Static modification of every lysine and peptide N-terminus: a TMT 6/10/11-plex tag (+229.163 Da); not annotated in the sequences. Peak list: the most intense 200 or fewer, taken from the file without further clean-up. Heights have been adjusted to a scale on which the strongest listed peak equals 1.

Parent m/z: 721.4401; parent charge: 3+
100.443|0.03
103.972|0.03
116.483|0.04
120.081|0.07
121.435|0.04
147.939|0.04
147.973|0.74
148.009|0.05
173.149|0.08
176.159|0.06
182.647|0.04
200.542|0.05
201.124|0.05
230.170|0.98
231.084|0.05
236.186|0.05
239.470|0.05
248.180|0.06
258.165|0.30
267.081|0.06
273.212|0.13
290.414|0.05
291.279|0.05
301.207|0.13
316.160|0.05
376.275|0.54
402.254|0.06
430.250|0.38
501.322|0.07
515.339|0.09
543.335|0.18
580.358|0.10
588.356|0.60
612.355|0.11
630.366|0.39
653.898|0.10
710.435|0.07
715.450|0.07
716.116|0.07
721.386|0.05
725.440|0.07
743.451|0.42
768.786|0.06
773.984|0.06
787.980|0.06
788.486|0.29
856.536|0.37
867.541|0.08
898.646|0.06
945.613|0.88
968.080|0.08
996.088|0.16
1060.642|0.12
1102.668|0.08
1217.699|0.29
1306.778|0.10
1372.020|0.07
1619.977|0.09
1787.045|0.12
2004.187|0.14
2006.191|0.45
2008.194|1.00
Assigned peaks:
376.275 → y1
588.356 → y3
945.613 → y4
1060.642 → y5
580.358 → y6^2+
1306.778 → y7
653.898 → y7^2+
710.435 → y8^2+
1619.977 → y10
301.207 → b1
430.250 → b2
543.335 → b3
630.366 → b4
743.451 → b5
856.536 → b6
1102.668 → b8
1217.699 → b9
787.980 → b10^2+
1787.045 → b12
612.355 → b4-H2O
725.440 → b5-H2O
273.212 → a1
402.254 → a2
515.339 → a3
715.450 → a5
201.124 → LS internal
120.081 → imm(F)
230.170 → cleaved tag
Leading candidate: AELSLIFVDKPDK (confidence 0.99)
Modified residues: only the fixed ones
Elemental formula: C92[13C]12H171N18[15N]3O27
Theoretical neutral mass: 2161.2967 Da
Intensity explained: 59%
Backbone bonds with an ion: 11 of 12
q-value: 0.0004
Neutral mass: 2161.298 Da
Order taken from the database: P11-D12

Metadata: Sample from Canis lupus familiaris. Conditions of this sample: strain: MDCK-II. The digesting enzyme was trypsin. Instrument | Orbitrap Fusion Lumos.